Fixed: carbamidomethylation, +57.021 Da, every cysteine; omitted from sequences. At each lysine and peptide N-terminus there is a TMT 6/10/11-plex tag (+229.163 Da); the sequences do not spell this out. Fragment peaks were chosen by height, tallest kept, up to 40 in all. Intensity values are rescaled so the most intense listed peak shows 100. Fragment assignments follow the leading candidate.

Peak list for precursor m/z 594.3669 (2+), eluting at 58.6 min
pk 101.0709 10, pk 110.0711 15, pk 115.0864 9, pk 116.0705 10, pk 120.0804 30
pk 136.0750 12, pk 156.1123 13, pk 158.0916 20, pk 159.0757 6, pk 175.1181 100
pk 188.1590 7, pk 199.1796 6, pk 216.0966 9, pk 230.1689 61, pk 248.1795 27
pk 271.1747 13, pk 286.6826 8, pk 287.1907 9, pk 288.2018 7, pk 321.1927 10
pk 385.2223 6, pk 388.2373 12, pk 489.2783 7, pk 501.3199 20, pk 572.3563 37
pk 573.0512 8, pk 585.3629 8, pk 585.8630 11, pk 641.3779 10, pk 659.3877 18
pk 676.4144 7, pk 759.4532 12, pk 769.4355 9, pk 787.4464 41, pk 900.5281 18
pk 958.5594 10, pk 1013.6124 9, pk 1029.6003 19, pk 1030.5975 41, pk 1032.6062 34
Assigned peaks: [(101.0709, "Imm-Q"), (158.0916, "y1-NH3"), (159.0757, "int AS"), (175.1181, "y1"), (216.0966, "int SQ"), (230.1689, "whole tag"), (271.1747, "y2-NH3"), (287.1907, "b1"), (288.2018, "y2"), (388.2373, "b2"), (501.3199, "b3"), (572.3563, "b4"), (585.3629, "p-H2O++"), (585.8630, "p-H2O++ 13C"), (641.3779, "b5-H2O"), (659.3877, "b5"), (759.4532, "a6"), (769.4355, "b6-H2O"), (787.4464, "b6"), (900.5281, "b7"), (1013.6124, "b8")]
Possible identities:
  GTLASQLLR - almost certain, 99%
Calculated monoisotopic mass: 1186.7237 Da | Precursor error: -3.7 ppm | Explained intensity: 61% | Bonds covered: 8 of 8 | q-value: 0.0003 | Neutral mass: 1186.719 Da

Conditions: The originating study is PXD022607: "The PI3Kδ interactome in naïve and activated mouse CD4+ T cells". The sample material stems from Mus musculus. Experimental condition: material: CD4+ T cell blasts; extract: streptavidin affinity purification; mixed: p110δ-AviTag vs control pull-down, unstimulated vs TCR-stimulated. Digest: trypsin. Fragment spectra were generated by HCD and measured on Q Exactive Plus.